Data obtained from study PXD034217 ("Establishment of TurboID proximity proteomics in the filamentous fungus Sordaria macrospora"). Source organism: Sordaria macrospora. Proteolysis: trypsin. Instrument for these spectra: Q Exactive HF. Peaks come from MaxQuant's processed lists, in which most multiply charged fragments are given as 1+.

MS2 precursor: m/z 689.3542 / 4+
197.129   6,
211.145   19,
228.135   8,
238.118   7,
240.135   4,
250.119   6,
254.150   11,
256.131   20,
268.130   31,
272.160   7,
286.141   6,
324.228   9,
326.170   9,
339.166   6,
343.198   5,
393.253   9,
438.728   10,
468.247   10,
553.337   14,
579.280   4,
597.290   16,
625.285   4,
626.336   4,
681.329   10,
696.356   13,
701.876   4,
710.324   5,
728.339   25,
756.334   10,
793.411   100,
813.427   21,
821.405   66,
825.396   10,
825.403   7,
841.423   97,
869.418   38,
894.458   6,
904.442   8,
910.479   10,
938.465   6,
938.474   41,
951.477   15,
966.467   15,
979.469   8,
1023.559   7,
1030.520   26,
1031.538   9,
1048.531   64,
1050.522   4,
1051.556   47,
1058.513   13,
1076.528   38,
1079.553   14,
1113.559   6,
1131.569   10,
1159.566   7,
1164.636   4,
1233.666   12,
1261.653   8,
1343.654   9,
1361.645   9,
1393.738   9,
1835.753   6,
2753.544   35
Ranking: unknown
Measured neutral mass: 2753.388 Da